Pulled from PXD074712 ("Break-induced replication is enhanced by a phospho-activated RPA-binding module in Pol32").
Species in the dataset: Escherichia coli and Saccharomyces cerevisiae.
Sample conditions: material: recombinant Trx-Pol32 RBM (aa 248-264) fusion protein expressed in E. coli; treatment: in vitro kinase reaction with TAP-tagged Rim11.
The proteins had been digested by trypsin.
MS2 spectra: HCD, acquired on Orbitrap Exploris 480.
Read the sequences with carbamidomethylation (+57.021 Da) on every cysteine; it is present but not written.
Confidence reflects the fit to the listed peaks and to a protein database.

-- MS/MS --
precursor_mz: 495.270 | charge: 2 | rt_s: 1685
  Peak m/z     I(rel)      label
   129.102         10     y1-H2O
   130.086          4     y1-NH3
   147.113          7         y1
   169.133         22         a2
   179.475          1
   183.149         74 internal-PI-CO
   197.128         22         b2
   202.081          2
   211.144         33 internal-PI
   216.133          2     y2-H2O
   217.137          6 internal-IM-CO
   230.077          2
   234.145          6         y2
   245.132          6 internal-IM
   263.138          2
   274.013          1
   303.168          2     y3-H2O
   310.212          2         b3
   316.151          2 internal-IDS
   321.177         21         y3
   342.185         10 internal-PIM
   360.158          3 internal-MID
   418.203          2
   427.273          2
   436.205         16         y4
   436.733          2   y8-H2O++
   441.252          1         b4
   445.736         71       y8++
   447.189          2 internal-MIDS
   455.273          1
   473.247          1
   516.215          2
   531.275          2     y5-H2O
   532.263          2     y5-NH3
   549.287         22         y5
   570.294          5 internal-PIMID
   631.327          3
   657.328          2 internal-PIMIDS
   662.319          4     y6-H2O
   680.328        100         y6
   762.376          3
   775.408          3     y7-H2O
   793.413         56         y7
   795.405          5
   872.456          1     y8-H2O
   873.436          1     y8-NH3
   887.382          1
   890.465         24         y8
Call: VPIMIDSSK, probability 0.99
PTMs: none
Chemical formula: C43H76N10O14S
Cleavages seen: 8 of 8
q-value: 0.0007
Precursor neutral mass: 988.525 Da